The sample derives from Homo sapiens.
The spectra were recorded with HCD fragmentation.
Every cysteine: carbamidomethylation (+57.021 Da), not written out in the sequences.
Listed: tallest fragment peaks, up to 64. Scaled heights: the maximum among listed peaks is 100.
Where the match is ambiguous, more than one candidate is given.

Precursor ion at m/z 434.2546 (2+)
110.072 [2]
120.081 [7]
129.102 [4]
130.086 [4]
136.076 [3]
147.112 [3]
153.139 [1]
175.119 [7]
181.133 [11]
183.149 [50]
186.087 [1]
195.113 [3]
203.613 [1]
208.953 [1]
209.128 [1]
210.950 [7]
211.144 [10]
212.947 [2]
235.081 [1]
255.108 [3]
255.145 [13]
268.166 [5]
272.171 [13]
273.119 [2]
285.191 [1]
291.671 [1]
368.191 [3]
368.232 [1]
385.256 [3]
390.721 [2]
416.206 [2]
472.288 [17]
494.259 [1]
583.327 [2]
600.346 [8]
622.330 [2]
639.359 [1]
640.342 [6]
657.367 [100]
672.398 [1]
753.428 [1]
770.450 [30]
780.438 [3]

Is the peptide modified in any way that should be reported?
No, there is none to report.

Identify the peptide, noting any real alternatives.
PLGQSIPR, probability 99%

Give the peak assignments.
* 175.119 = y1+
* 183.149 = a2+
* 186.087 = int(GQ)
* 211.144 = b2+
* 255.108 = int(GQS-H2O)
* 255.145 = y2-NH3+
* 268.166 = b3+
* 272.171 = y2+
* 273.119 = int(GQS)
* 291.671 = y5-H2O++
* 368.232 = y3-NH3+
* 385.256 = y3+
* 472.288 = y4+
* 600.346 = y5+
* 639.359 = y6-H2O+
* 640.342 = y6-NH3+
* 657.367 = y6+
* 753.428 = y7-NH3+
* 770.450 = y7+